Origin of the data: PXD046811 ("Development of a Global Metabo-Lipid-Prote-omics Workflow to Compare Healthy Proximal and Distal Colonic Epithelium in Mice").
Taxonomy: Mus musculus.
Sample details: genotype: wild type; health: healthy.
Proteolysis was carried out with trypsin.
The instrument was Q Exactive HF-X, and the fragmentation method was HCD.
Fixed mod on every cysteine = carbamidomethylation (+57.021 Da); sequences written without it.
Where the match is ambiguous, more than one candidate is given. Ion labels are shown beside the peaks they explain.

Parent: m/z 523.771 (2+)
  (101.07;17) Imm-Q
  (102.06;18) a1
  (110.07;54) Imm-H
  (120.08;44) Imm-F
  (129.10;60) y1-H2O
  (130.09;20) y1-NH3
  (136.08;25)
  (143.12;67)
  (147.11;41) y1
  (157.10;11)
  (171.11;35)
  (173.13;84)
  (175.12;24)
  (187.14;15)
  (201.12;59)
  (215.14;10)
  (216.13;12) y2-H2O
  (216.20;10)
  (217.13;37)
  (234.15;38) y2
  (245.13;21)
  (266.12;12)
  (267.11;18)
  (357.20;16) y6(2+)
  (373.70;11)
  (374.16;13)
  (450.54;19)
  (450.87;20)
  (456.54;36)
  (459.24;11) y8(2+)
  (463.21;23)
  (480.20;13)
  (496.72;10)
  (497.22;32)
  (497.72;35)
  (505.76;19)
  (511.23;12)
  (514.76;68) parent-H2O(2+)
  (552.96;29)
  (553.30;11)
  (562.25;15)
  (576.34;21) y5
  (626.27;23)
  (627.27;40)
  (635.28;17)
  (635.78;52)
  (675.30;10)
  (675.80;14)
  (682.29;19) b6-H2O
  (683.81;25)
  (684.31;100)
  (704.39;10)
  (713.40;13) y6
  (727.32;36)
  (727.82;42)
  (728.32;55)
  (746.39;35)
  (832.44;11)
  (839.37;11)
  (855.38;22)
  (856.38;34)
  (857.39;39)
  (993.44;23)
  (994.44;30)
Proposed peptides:
- EGFHTQISK (confidence 85%)
Mods: none
Calculated mass: 1045.5193 Da
Intensity explained: 25%
Bonds covered: 5 of 8
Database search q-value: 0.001
Protein: Proteasome activator complex subunit 1 (Psme1, P97371)
Neutral mass: 1045.527 Da
Termini: one end was not made by the enzyme
Stretches of unproven order: G2-F3, T5-I7